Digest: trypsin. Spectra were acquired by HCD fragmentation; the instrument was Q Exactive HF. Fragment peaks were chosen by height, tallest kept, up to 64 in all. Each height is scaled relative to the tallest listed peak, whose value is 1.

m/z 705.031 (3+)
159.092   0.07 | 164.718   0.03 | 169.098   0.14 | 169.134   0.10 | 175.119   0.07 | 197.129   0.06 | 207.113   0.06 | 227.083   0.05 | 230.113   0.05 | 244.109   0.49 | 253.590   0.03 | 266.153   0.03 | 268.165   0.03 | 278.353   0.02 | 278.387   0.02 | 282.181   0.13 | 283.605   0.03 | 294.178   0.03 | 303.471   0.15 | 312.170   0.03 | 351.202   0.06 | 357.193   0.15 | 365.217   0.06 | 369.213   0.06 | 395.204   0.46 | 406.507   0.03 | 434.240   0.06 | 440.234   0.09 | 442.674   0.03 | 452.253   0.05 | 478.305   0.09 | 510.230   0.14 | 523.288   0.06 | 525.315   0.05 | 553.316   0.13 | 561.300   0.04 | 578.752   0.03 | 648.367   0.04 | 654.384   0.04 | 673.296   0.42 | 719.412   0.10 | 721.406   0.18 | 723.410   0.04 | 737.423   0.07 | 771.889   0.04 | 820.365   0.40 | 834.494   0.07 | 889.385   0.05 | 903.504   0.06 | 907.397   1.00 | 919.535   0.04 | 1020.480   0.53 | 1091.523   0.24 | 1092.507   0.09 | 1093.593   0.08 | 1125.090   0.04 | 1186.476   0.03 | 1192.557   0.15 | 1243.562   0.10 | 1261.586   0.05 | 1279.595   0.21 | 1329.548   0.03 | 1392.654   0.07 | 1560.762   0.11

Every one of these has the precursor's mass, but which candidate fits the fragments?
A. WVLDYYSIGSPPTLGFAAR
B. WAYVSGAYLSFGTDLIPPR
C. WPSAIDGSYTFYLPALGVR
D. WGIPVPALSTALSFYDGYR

D
The number of matched b and y ions is 1 for A, 1 for B, 1 for C and 17 for D.

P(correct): 0.99
Labelled peaks:
* 159.092 = immonium W
* 169.098 = int. PA
* 169.134 = int. PV-CO
* 175.119 = y1
* 197.129 = int. PV
* 244.109 = b2
* 268.165 = int. GIP
* 282.181 = int. PAL
* 357.193 = b3
* 365.217 = int. PVPA
* 369.213 = int. PALS
* 395.204 = y3
* 478.305 = int. PVPAL
* 510.230 = y4
* 525.315 = a5
* 553.316 = b5
* 673.296 = y5
* 721.406 = b7
* 771.889 = y14-H2O 2+
* 820.365 = y6
* 834.494 = b8
* 889.385 = y7-H2O
* 903.504 = b9-H2O
* 907.397 = y7
* 1020.480 = y8
* 1091.523 = y9
* 1093.593 = b11
* 1192.557 = y10
* 1261.586 = y11-H2O
* 1279.595 = y11
* 1560.762 = y14